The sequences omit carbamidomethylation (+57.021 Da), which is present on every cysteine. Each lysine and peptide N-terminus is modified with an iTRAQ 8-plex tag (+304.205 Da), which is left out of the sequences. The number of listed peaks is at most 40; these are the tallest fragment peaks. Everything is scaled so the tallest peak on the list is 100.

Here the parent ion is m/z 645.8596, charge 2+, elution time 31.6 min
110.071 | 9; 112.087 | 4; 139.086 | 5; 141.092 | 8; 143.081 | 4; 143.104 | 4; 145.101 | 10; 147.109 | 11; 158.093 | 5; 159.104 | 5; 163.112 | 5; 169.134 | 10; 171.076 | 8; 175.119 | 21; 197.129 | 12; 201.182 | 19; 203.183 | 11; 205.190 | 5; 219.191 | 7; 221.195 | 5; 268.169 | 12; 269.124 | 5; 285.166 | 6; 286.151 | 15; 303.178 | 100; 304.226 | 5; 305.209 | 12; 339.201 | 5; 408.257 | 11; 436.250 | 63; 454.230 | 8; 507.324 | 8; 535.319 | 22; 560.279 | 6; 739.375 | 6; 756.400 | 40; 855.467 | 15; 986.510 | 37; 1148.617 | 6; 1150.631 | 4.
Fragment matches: 175.119 -> y1 +R, 303.178 -> y2 +Q, 560.279 -> y5 +AAD, 756.400 -> y7 +PV, 855.467 -> y8 +V, 436.250 -> b1 +M, 535.319 -> b2 +V, 158.093 -> y1-17, 285.166 -> y2-18, 286.151 -> y2-17, 739.375 -> y7-17, 408.257 -> a1, 507.324 -> a2, 143.081 -> internal-AA, 169.134 -> internal-VP-28, 197.129 -> internal-VP, 339.201 -> internal-PVAA, 454.230 -> internal-PVAAD, 112.087 -> imm(R-17)
Call: MVPVAADQR
Chance of being right: 99%
Mods: only the fixed ones
Calculated monoisotopic mass: 1289.7069 Da
Error: -1.7 ppm
Matched intensity: 65%
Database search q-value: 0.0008
Measured neutral mass: 1289.705 Da
Residues whose order the peaks leave open: P3-V4, A5-D7

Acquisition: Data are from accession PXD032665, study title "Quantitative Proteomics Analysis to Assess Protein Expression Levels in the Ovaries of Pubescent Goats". Derived from Capra hircus. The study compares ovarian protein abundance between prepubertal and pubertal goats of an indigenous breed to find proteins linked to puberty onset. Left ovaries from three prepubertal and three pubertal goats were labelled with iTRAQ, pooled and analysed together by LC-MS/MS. Recorded for this sample: strain: Anhui white goat; material: ovary; itraq mix: prepubertal and pubertal ovaries. Proteins were proteolysed with trypsin. Run on Q Exactive HF.